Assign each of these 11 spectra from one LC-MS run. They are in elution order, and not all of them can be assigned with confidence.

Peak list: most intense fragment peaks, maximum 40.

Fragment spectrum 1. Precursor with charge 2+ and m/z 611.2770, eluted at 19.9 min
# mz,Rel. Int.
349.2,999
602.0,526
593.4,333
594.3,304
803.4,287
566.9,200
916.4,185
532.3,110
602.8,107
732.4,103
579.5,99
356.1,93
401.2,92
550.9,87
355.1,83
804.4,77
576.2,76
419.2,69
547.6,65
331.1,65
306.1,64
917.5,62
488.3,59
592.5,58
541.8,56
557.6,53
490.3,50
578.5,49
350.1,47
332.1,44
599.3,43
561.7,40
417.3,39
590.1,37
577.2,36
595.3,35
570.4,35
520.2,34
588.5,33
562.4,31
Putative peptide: [Carbamidomethyl]-M[Oxidation]TIADEAQNR
Confidence: more likely than not, 70%
Next best: none of these (less likely, 30%)
Fragment matches:
  306.1 b2
  401.2 b3-H2O
  417.3 y3
  419.2 b3
  488.3 y4
  490.3 b4
  599.3 y5-H2O
  602.0 p-H2O(2+)
  732.4 y6
  803.4 y7
  804.4 y7 M+1
  916.4 y8
  917.5 y8 M+1

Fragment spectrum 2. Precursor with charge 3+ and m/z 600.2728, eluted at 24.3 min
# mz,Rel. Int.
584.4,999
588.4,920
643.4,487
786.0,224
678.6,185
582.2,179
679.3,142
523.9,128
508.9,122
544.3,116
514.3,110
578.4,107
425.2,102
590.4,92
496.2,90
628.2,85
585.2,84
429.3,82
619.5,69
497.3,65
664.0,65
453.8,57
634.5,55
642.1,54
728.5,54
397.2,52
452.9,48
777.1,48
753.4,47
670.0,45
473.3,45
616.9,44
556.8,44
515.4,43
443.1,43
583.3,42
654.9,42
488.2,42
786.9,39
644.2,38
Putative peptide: unknown

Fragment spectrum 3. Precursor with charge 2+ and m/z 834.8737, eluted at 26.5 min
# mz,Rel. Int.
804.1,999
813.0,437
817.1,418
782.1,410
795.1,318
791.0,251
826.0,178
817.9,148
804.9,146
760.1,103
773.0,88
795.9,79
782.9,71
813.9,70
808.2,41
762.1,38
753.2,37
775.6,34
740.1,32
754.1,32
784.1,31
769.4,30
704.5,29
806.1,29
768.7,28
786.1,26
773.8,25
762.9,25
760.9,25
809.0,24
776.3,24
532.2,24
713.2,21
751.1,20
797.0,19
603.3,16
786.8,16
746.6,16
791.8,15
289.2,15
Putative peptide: QALTLADQATAAGDAAK + an iron(III) ion in place of three protons (+52.911 Da) (site open)
Confidence: about even, 40%
Next best: none of these (about even, 60%)
Fragment matches:
  289.2 y3
  532.2 y6
  603.3 y7
  704.5 y8
  826.0 p-H2O(2+)

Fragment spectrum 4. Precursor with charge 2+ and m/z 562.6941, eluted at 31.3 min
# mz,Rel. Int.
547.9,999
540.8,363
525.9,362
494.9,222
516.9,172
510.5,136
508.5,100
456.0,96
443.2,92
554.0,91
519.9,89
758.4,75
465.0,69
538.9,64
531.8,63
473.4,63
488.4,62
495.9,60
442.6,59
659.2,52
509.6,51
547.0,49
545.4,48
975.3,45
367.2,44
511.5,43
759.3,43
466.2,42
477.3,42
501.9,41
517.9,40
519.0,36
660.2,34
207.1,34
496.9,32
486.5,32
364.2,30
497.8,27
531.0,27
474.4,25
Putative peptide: SFEIEVTC[Carbamidomethyl]S with an iron(III) ion in place of three protons (+52.911 Da) (unlocalised)
Confidence: about even, 40%
Next best: none of these (about even, 60%)
Fragment matches:
  207.1 a2
  364.2 b3
  367.2 y3
  477.3 b4
  554.0 p-H2O(2+)
  659.2 b5
  758.4 b6
  759.3 b6 M+1

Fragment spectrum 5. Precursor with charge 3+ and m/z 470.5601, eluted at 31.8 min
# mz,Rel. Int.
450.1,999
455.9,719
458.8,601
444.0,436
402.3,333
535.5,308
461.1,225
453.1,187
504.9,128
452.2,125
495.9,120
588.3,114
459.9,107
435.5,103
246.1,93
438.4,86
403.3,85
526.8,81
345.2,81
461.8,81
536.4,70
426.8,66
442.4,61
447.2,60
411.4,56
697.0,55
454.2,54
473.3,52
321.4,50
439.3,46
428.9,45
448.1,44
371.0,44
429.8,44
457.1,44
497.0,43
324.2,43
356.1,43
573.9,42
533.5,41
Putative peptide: QVLDTLVDAGVAR with an iron(III) ion in place of three protons (+52.911 Da); the site is not settled
Confidence: highly likely, 90%
Next best: none
Fragment matches:
  246.1 y2
  324.2 b3-NH3
  345.2 y3
  402.3 y4
  403.3 y4 M+1
  473.3 y5
  495.9 b9-H2O(2+)
  504.9 b9(2+)
  535.5 y10(2+)

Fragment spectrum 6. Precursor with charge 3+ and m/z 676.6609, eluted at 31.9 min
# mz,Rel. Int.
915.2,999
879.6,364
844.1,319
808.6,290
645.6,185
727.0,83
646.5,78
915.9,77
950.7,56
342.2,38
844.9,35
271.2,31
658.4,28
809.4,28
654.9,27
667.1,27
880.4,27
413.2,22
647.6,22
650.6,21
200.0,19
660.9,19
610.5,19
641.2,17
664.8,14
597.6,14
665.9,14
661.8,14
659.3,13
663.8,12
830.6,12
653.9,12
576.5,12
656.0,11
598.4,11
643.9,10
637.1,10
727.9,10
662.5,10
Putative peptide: [Carbamidomethyl]-AAAAAYC[Carbamidomethyl]VADESIEAFRR
Confidence: about even, 40%
Next best: none of these (about even, 60%)
Fragment matches:
  271.2 b3
  342.2 b4
  413.2 b5
  727.0 y12(2+)
  808.6 y13(2+)
  844.1 y14(2+)
  879.6 y15(2+)
  915.2 y16(2+)
  950.7 y17(2+)

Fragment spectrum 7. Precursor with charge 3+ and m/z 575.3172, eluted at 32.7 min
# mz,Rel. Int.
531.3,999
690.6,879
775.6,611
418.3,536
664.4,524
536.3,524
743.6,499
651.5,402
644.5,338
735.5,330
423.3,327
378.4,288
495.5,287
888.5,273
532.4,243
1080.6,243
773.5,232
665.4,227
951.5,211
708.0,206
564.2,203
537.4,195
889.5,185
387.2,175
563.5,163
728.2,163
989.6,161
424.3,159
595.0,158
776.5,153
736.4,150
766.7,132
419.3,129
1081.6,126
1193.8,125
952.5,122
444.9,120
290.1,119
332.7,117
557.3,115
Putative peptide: none found

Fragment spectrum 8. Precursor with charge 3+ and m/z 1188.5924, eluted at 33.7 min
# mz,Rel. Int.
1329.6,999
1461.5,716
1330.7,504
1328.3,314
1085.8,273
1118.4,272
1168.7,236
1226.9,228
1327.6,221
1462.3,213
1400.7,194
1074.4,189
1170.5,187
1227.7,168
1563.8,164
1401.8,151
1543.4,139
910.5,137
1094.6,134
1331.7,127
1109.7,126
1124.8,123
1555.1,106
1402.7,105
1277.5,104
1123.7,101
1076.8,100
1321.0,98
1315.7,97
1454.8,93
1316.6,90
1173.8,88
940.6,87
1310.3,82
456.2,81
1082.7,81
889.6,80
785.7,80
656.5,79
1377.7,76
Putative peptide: VGYC[Carbamidomethyl]YPAVTTPGKPPSVLLYAPSAC[Propionamide]DESLPSPR
Confidence: less likely, 35%
Next best: none of these (more likely than not, 65%)
Fragment matches:
  456.2 y4
  656.5 y6
  910.5 b8
  1074.4 y9
  1082.7 b20(2+)
  1085.8 y20(2+)
  1094.6 b10-H2O
  1118.4 b21(2+)
  1226.9 y23(2+)
  1277.5 y24(2+)
  1327.6 y25(2+)
  1329.6 y12
  1330.7 y12 M+1
  1377.7 b13-NH3
  1400.7 y13
  1401.8 y13 M+1
  1454.8 b27(2+)
  1461.5 y28(2+)
  1555.1 b29(2+)
  1563.8 y14

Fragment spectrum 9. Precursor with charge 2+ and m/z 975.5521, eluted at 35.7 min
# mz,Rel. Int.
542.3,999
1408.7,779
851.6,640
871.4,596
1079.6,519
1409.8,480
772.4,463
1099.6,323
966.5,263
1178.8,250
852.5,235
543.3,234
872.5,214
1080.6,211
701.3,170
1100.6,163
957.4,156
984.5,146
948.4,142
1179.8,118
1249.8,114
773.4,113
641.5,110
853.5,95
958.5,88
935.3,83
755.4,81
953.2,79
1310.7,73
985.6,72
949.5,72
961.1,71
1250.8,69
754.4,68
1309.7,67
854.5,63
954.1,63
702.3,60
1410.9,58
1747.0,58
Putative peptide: [Carbamidomethyl]-VSGTIDAAVIDPIVPQLGK
Confidence: more likely than not, 70%
Next best: none of these (less likely, 30%)
Fragment matches:
  542.3 y5
  543.3 y5 M+1
  641.5 y6
  701.3 b7
  702.3 b7 M+1
  754.4 b8-H2O
  772.4 b8
  773.4 b8 M+1
  851.6 y8
  852.5 y8 M+1
  871.4 b9
  872.5 b9 M+1
  948.4 y9-H2O
  984.5 b10
  985.6 b10 M+1
  1079.6 y10
  1080.6 y10 M+1
  1099.6 b11
  1100.6 b11 M+1
  1178.8 y11
  1179.8 y11 M+1
  1249.8 y12
  1250.8 y12 M+1
  1309.7 b13
  1408.7 b14
  1409.8 b14 M+1
  1747.0 b17

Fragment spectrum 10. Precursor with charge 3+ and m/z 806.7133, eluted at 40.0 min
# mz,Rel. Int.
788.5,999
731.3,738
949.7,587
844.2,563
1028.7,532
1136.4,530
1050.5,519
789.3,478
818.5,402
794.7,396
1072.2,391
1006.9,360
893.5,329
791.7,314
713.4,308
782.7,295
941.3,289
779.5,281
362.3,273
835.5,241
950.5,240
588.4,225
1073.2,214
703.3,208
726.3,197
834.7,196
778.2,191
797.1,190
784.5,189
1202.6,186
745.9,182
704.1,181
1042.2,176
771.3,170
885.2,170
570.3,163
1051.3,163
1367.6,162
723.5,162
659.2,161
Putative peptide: GDGSAMLVTTTDAFTMDDLLSGAK selected as M+1
Confidence: highly likely, 90%
Next best: none
Formula: C101H165N25O39S2
Calculated mass: 2416.1138 Da
Bonds covered: 10 of 23
Stretches of unproven order: G1-L7, T9-F14, G22-A23
Fragment matches:
  362.3 y4
  570.3 y6-H2O
  588.4 y6
  703.3 y7
  713.4 b8-H2O
  731.3 b8
  784.5 y15-H2O(2+)
  818.5 y8
  844.2 y16(2+)
  893.5 y17(2+)
  949.7 y9
  950.5 y9 M+1
  1028.7 b20(2+)
  1042.2 y20-H2O(2+)
  1050.5 y10
  1072.2 b21(2+)
  1136.4 b23(2+)
  1202.6 b13-H2O
  1367.6 b14

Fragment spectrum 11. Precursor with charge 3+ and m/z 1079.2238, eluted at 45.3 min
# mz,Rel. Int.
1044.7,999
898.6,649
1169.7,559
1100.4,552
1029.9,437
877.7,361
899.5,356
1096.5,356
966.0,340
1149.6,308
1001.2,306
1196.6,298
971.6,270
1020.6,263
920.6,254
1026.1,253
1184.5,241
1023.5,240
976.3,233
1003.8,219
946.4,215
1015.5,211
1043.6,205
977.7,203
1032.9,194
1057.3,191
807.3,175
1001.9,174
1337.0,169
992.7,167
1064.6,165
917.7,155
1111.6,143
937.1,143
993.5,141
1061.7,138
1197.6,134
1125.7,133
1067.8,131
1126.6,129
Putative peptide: EVAAAQETLAQELTAAQ[Deamidated]DVVANLPQALQDAR
Confidence: less likely, 25%
Next best: EVAAAQETLAQ[Deamidated]ELTAAQDVVANLPQALQDAR (less likely, 20%); EVAAAQ[Deamidated]ETLAQELTAAQDVVANLPQALQDAR (less likely, 5%); none of these (about even, 50%)
Fragment matches (best match):
  898.6 y8
  899.5 y8 M+1
  1020.6 b20(2+)
  1125.7 y10
  1169.7 b23(2+)
  1196.6 y11
  1197.6 y11 M+1

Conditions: The sample analysed here came from Mycobacterium tuberculosis variant bovis BCG. The proteins underwent trypsin digestion. These spectra were measured on LTQ Orbitrap Velos Pro. Fragment tolerance: 0.5 m/z.